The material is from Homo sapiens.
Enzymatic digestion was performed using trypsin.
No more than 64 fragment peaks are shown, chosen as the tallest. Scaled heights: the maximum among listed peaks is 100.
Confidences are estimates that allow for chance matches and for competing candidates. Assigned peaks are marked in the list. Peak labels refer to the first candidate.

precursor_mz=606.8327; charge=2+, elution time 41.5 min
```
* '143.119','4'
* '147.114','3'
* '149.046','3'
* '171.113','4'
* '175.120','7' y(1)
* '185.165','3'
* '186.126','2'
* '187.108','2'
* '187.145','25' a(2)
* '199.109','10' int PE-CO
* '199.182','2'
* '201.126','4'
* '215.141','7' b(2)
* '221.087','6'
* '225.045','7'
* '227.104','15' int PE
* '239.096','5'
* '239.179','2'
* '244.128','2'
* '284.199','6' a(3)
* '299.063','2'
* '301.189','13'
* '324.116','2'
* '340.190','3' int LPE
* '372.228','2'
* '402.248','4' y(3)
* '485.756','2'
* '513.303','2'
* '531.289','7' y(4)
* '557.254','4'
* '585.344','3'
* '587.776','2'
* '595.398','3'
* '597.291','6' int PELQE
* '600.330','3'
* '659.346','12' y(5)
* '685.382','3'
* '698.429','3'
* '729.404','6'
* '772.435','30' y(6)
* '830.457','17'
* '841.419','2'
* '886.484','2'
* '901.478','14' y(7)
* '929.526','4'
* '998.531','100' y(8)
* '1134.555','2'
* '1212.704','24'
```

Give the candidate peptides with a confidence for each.
TLPELQEQVR - 0.99

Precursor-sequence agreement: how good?
Calc. m/z 606.8328, error -0.1 ppm.

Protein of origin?
KN motif and ankyrin repeat domain-containing protein 3 (KANK3, Q6NY19), residues 206 to 215.

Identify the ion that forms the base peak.
The annotation at m/z 998.531 is y(8), which stands for the last 8 residues (PELQEQVR), charge 1+.